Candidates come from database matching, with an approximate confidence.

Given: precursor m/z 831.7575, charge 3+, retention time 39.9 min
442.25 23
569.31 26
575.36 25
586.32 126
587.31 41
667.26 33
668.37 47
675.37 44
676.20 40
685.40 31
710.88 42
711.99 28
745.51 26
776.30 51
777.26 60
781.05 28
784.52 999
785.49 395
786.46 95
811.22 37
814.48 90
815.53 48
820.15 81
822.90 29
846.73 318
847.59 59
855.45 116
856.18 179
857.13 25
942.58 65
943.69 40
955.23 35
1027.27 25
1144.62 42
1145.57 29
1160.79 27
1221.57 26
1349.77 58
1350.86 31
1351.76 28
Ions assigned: 569.31 (y6-NH3), 586.32 (y6), 587.31 (y6 13C), 675.37 (b15++), 784.52 (y8), 785.49 (y8 13C), 820.15 (b18++), 846.73 (b19-H2O++), 855.45 (y9 or b19++), 942.58 (y10), 943.69 (y10 13C), 1027.27 (y22++), 1144.62 (y12), 1145.57 (y12 13C), 1349.77 (b15), 1350.86 (b15 13C)
Best hit: GGQVVVVDGGTSHGVAMSAPTPGASVR [0.90]
Mods: none; Chemical formula: C104H173N33O36S; Error: +2.6 ppm; Intensity explained: 69%; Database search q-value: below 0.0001; Precursor neutral mass: 2492.251 Da

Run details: The sample was taken from Cutibacterium granulosum DSM 20700. Cleavage enzyme: trypsin. The measurements used Orbitrap Fusion Lumos as the mass spectrometer and CID for fragmentation. Expect fragment mass errors of up to 0.5 m/z.